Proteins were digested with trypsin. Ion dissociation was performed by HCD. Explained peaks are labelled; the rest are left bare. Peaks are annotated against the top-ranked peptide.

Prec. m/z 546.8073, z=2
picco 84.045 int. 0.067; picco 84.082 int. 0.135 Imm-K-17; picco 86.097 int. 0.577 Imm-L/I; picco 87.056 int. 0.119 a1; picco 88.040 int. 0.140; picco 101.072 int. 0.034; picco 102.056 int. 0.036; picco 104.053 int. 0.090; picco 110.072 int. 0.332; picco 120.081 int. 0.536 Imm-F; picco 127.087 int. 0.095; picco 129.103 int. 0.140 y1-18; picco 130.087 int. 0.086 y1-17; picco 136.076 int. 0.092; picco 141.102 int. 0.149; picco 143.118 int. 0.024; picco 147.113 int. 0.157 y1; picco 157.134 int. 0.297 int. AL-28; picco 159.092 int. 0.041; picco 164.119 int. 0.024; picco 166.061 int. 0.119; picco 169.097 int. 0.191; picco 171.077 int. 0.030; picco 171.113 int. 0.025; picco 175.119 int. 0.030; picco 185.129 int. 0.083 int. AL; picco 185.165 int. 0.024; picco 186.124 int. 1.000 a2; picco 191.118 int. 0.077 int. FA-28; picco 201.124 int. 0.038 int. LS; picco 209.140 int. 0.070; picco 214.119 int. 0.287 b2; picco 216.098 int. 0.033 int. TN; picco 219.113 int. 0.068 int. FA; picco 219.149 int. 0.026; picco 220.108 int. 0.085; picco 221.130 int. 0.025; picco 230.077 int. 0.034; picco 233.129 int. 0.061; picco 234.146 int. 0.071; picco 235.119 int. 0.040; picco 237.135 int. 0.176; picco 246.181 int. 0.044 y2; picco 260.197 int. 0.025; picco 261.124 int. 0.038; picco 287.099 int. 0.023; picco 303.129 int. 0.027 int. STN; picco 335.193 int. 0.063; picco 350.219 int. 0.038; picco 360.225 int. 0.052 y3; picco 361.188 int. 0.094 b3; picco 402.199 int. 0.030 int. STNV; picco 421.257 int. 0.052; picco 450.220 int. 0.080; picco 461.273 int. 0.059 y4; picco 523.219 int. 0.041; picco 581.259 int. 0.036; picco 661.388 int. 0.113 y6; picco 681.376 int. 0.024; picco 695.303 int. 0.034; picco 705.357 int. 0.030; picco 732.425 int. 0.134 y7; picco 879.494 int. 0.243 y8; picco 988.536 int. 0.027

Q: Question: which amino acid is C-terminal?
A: Lysine, i.e. K.

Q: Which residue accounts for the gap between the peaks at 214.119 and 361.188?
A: The two peaks differ by 147.069; this matches phenylalanine (F), residue mass 147.068.

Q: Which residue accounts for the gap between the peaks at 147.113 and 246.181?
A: Here the gap is 99.068, a match for valine (V) with its residue mass of 99.068.

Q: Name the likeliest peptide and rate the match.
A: NVFALSTNVK (prob. 99%)

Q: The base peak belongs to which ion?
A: mz=186.124; ion=a2; description=the first 2 residues (NV), charge 1+, minus CO